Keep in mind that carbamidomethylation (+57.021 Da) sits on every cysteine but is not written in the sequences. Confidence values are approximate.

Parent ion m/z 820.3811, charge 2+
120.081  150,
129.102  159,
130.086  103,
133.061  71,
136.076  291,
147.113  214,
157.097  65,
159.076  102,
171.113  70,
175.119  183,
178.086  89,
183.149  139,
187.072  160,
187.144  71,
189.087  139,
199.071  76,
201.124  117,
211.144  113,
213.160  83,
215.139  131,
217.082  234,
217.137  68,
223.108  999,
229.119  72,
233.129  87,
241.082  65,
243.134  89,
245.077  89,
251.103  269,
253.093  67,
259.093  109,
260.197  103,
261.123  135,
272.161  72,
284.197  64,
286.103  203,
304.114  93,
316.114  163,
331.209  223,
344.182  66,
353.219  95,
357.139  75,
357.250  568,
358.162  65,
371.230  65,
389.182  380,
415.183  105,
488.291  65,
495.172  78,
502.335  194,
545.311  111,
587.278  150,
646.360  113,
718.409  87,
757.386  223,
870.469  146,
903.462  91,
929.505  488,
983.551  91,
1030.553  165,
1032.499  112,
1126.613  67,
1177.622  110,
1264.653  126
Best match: SYEDLEEQTGMPLK
Probability: 99%
PTMs: none
Theoretical neutral mass: 1638.7447 Da
Precursor error: +1.8 ppm
Intensity explained: 37%
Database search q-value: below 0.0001
Measured neutral mass: 1638.748 Da
Order not shown by the fragments: S1-Y2, E3-D4, E7-Q8
Fragment annotation: 223.108 -> a2, 357.250 -> y3, 136.076 -> imm(Y), 251.103 -> b2, 757.386 -> y7-NH3, 147.113 -> y1, 129.102 -> y1-H2O, 646.360 -> y6, 1032.499 -> y9, 545.311 -> y5, 130.086 -> y1-NH3, 260.197 -> y2, 903.462 -> y8, 495.172 -> b4, 488.291 -> y4, 358.162 -> internal EDL

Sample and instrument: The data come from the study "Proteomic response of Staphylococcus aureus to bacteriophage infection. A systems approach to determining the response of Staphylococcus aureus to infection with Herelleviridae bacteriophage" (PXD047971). The analysed material came from Staphylococcus aureus. The sample: strain: SA191REV (sequence type 239); material: cells; medium: LB. Protease for the digest: trypsin. Spectra were acquired on Q Exactive HF.